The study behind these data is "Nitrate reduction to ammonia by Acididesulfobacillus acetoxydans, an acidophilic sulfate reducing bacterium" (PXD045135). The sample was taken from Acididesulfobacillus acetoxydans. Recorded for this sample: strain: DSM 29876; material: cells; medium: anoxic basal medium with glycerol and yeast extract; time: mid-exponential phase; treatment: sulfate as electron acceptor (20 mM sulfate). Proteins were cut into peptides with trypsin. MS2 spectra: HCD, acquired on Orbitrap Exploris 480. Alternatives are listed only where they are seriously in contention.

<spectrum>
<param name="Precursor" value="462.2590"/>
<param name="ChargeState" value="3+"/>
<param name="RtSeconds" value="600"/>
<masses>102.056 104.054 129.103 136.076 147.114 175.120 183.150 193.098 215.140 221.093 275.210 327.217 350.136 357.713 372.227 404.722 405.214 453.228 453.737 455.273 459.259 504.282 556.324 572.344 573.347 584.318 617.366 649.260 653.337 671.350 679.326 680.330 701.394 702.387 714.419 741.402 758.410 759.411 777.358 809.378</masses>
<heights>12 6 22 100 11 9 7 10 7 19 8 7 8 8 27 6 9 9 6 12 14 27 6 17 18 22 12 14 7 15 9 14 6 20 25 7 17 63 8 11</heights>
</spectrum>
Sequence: RAVQESPIVTER
How sure: 0.99
Also possible: none close
Modified residues: none | Formula: C58H101N19O20 | Monoisotopic mass: 1383.7470 Da | Error: +5.9 ppm | Matched intensity: 27% | Cleavages seen: 8 of 11 | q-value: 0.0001 | Protein match: Alanine--tRNA ligase (alaS, A0A8S0WYL7) | Location: 436-447 | Stretches of unproven order: R1-V3, T10-E11
Annotated peaks: 102.06 -> immonium E, 175.12 -> y1, 327.22 -> b3, 357.71 -> y6++, 405.21 -> y3, 455.27 -> b4, 504.28 -> y4, 556.32 -> a5, 584.32 -> b5, 617.37 -> y5, 653.34 -> b6-H2O, 671.35 -> b6, 714.42 -> y6
Looks chimeric with: YGELSPGAK (2+, m/z 461.24): 147.11 -> y1, 221.09 -> b2, 350.14 -> b3, 372.23 -> y4, 459.26 -> y5, 572.34 -> y6, 758.41 -> y8